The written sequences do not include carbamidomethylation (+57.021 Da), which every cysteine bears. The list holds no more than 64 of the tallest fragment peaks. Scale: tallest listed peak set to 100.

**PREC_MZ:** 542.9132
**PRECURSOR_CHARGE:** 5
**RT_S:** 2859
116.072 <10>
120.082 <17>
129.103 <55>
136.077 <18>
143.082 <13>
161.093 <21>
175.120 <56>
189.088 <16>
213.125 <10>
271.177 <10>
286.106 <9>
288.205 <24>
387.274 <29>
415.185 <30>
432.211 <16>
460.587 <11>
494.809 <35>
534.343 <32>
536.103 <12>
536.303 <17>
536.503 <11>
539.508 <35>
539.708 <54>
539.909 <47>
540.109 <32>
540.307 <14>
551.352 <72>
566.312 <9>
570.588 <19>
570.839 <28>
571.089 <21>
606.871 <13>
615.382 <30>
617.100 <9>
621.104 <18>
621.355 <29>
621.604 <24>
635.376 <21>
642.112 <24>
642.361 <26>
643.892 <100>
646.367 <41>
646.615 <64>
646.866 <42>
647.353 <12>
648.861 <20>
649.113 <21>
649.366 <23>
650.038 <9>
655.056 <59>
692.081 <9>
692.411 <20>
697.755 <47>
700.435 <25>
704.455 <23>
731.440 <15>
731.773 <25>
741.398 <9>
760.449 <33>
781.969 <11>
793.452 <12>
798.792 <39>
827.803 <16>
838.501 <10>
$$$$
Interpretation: KTSDSTKMRIYLGQLQRGLFVIR
Est. probability: 0.99
Modified residues: none
Theoretical neutral mass: 2709.5112 Da
Share of listed intensity explained: 61%
Bond coverage: 17 of 22
Observed mass: 2709.530 Da
Peaks accounted for:
175.120	y1
288.205	y2
387.274	y3
534.343	y4
704.455	y6
494.809	y8²⁺
551.352	y9²⁺
615.382	y10²⁺
643.892	y11²⁺
700.435	y12²⁺
781.969	y13²⁺
655.056	y16³⁺
697.755	y17³⁺
731.440	y18³⁺
760.449	y19³⁺
798.792	y20³⁺
827.803	y21³⁺
432.211	b4
741.398	b13²⁺
271.177	y2-NH3
606.871	y10-NH3²⁺
635.376	y11-NH3²⁺
213.125	b2-NH3
415.185	b4-NH3
539.508	prec-NH3⁵⁺
161.093	TS-CO internal
189.088	TS internal
120.082	Imm-F
136.077	Imm-Y
539.708	prec-NH3⁵⁺ isotope
539.909	prec-NH3⁵⁺ 2nd isotope
540.109	prec-NH3⁵⁺ 3rd isotope
731.773	y18³⁺ isotope

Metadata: The sample under study is from Homo sapiens. For digestion, trypsin was used. Ion dissociation was performed by HCD.